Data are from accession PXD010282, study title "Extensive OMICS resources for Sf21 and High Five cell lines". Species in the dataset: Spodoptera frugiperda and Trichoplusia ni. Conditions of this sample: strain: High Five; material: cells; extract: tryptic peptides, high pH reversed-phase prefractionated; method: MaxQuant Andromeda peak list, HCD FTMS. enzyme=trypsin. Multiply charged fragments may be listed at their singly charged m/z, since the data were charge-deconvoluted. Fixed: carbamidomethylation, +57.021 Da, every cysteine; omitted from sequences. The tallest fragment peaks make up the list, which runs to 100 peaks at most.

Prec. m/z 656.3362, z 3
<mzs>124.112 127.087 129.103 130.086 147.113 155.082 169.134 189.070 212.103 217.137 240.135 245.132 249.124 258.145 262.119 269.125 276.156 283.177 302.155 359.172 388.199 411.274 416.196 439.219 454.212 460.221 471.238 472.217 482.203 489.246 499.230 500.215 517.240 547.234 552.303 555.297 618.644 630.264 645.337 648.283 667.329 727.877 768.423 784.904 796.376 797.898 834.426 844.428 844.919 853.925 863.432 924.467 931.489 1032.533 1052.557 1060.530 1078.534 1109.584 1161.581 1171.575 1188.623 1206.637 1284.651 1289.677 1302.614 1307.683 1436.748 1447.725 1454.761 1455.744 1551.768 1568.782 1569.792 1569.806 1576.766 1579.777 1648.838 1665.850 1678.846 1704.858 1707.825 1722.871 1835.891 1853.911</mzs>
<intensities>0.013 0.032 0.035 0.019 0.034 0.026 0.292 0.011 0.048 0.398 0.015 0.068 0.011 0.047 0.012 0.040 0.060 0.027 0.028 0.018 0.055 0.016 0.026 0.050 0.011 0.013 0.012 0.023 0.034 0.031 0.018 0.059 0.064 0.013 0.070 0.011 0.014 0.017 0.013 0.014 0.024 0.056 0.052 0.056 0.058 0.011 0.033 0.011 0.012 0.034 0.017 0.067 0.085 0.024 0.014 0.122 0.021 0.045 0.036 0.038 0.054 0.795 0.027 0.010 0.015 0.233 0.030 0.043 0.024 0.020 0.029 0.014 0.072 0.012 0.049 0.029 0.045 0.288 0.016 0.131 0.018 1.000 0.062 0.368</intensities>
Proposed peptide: IMGPNFTPGKKEDLYEK - secure, 99%
Precursor error: -0.1 ppm
Bonds covered: 16 of 16
Fragment assignments:
m/z 127.09: int. GP-CO
m/z 129.10: y1-H2O
m/z 130.09: y1-NH3
m/z 147.11: y1
m/z 155.08: int. GP
m/z 189.07: int. MG
m/z 212.10: int. PN
m/z 217.14: a2
m/z 245.13: b2
m/z 249.12: int. FT
m/z 258.15: y2-H2O
m/z 262.12: int. NF
m/z 269.13: int. GPN
m/z 276.16: y2
m/z 283.18: int. PGK
m/z 302.16: b3
m/z 359.17: int. PNF
m/z 411.27: int. PGKK
m/z 416.20: int. GPNF
m/z 439.22: y3
m/z 460.22: int. PNFT
m/z 552.30: y4
m/z 555.30: y9^2
m/z 618.64: y16^3
m/z 645.34: y11-H2O^2
m/z 667.33: y5
m/z 727.88: y12^2
m/z 784.90: y13^2
m/z 796.38: y6
m/z 924.47: y7
m/z 1052.56: y8
m/z 1109.58: y9
m/z 1188.62: y10-H2O
m/z 1206.64: y10
m/z 1289.68: y11-H2O
m/z 1307.68: y11
m/z 1436.75: y12-H2O
m/z 1454.76: y12
m/z 1551.77: y13-NH3
m/z 1648.84: y14-NH3
m/z 1665.85: y14
m/z 1704.86: y15-H2O
m/z 1722.87: y15
m/z 1835.89: y16-H2O
m/z 1853.91: y16